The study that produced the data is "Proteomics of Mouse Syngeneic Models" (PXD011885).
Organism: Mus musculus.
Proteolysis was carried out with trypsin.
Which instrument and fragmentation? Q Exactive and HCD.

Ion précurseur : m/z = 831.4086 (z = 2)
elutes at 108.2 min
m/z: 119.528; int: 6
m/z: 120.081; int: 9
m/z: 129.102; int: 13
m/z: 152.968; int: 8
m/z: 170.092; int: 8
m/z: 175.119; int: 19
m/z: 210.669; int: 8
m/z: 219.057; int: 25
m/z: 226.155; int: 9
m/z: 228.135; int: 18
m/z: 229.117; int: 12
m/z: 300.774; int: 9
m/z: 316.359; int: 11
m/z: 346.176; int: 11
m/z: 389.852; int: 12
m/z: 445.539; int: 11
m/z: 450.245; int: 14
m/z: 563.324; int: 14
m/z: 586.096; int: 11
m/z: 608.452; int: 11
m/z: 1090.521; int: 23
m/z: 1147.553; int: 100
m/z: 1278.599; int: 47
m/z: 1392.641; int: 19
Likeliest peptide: GVINMGSYNYLGFAR - high
Modified residues: none
Chemical formula: C75H112N20O21S
Explained intensity: 65%
Bond coverage: 7 of 14
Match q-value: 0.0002
Source protein: Serine palmitoyltransferase 2 (Sptlc2, P97363)
Location: 167-181
Species: Mus musculus
Residues whose order the peaks leave open: G1-I3, S7-Y10, G12-A14
Annotated peaks: {"y10": 1147.553, "y11": 1278.599, "y9": 1090.521, "y12": 1392.641, "y1": 175.119, "internal IN": 228.135, "y5": 563.324, "y4": 450.245, "a2": 129.102, "F immonium": 120.081}